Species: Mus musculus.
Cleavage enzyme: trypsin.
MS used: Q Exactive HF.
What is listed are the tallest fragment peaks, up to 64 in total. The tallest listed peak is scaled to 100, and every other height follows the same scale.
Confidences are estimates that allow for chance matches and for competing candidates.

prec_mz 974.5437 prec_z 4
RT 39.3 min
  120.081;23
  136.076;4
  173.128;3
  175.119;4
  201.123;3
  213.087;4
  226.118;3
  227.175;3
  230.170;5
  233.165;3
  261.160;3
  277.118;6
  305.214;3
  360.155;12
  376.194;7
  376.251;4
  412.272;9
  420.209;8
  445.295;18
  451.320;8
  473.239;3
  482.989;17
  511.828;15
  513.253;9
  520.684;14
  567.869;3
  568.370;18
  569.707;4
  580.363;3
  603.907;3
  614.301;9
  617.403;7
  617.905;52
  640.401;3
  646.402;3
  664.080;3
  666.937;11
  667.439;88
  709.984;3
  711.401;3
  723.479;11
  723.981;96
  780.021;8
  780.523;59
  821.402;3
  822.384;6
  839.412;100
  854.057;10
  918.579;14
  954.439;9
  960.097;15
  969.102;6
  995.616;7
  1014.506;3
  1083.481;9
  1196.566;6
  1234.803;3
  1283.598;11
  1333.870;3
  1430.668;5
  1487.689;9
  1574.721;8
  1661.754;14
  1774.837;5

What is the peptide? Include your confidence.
{"(tmtpro)-AVK(tmtpro)DLVVLLFETALLSSGFSLEDPQTHSNR": 0.99}

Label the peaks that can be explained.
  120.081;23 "imm(F)"
  136.076;4 "unassigned"
  173.128;3 "internal LS-CO"
  175.119;4 "y1"
  201.123;3 "internal LS"
  213.087;4 "internal DP"
  226.118;3 "internal PQ"
  227.175;3 "internal LL"
  230.170;5 "unassigned"
  233.165;3 "internal LF-CO"
  261.160;3 "internal LF"
  277.118;6 "internal FE"
  305.214;3 "intact tag"
  360.155;12 "unassigned"
  376.194;7 "y3"
  376.251;4 "b1"
  412.272;9 "unassigned"
  420.209;8 "y7^2"
  445.295;18 "unassigned"
  451.320;8 "unassigned"
  473.239;3 "unassigned"
  482.989;17 "unassigned"
  511.828;15 "b4^2"
  513.253;9 "y4"
  520.684;14 "unassigned"
  567.869;3 "unassigned"
  568.370;18 "b5^2"
  569.707;4 "unassigned"
  580.363;3 "unassigned"
  603.907;3 "unassigned"
  614.301;9 "y5"
  617.403;7 "unassigned"
  617.905;52 "b6^2"
  640.401;3 "unassigned"
  646.402;3 "unassigned"
  664.080;3 "unassigned"
  666.937;11 "unassigned"
  667.439;88 "b7^2"
  709.984;3 "unassigned"
  711.401;3 "unassigned"
  723.479;11 "unassigned"
  723.981;96 "b8^2"
  780.021;8 "unassigned"
  780.523;59 "b9^2"
  821.402;3 "y7-H2O"
  822.384;6 "y7-NH3"
  839.412;100 "y7"
  854.057;10 "b10^2"
  918.579;14 "b11^2"
  954.439;9 "y8"
  960.097;15 "b12-H2O^2"
  969.102;6 "b12^2"
  995.616;7 "b13-H2O^2"
  1014.506;3 "unassigned"
  1083.481;9 "y9"
  1196.566;6 "y10"
  1234.803;3 "b6"
  1283.598;11 "y11"
  1333.870;3 "b7"
  1430.668;5 "y12"
  1487.689;9 "y13"
  1574.721;8 "y14"
  1661.754;14 "y15"
  1774.837;5 "y16"

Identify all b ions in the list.
b1, b4, b5, b6, b7, b8, b9, b10, b11 and b12.

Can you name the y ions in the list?
y1, y3, y4, y5, y7, y8, y9, y10, y11, y12, y13, y14, y15 and y16.